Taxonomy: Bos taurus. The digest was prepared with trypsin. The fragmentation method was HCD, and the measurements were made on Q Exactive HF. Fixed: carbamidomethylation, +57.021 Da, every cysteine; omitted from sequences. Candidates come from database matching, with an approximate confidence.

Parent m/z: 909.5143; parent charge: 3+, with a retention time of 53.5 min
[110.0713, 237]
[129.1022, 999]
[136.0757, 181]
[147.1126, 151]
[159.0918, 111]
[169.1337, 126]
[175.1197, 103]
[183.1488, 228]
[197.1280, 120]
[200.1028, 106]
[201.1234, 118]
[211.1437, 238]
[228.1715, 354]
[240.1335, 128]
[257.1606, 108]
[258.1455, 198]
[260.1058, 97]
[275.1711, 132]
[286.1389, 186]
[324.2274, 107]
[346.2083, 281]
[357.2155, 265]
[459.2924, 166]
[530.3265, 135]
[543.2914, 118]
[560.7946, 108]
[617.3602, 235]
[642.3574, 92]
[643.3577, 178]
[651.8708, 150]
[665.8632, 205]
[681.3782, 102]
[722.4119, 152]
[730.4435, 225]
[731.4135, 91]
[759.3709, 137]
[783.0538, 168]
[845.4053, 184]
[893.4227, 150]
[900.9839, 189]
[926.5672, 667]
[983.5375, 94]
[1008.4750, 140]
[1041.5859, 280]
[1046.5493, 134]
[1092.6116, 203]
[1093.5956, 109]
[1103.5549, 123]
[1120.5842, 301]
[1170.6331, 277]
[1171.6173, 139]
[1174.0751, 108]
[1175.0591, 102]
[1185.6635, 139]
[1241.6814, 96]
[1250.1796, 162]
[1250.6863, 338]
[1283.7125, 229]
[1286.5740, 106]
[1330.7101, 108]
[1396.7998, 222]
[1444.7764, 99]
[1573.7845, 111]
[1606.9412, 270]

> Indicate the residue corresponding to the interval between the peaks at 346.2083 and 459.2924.
The step is 113.0841; leucine or isoleucine (L/I) has residue mass 113.0841 and matches it.

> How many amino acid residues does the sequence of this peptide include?
The peptide is 24 residues long.

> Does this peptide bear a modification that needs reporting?
Nope.

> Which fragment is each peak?
y_1 +K 147.1126, y_2 +Q 275.1711, y_3 +A 346.2083, y_4 +I 459.2924, y_5 +A 530.3265, y_6 +S 617.3602, y_7 +L 730.4435, y_9 +PV 926.5672, y_10 +D 1041.5859, y_11 +E 1170.6331, y_12 +L 1283.7125, y_13 +L 1396.7998, y_15 +PI 1606.9412, y_20^2+ 1092.6116, y_21^2+ +W 1185.6635, y_22^2+ +E 1250.1796, b_2 +VK 228.1715, b_3 +E 357.2155, b_4 +W 543.2914, b_5 +V 642.3574, b_8 +NLN 983.5375, b_9 +H 1120.5842, b_9^2+ 560.7946, b_11 +PI 1330.7101, b_11^2+ 665.8632, b_12^2+ +L 722.4119, b_15^2+ +LED 900.9839, y_1-H2O 129.1022, y_2-H2O 257.1606, y_2-NH3 258.1455, y_22-NH3^2+ 1241.6814, b_2-NH3 211.1437, b_9-NH3 1103.5549, int. PV-CO 169.1337, int. PV 197.1280, int. AQ 200.1028, int. LS 201.1234, int. PIL 324.2274, int. PILLED 681.3782, H immonium 110.0713, W immonium 159.0918, y_22^2+ M+1 1250.6863

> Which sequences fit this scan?
VKEWVNLNHPILLEDPVLSAIAQK (99%)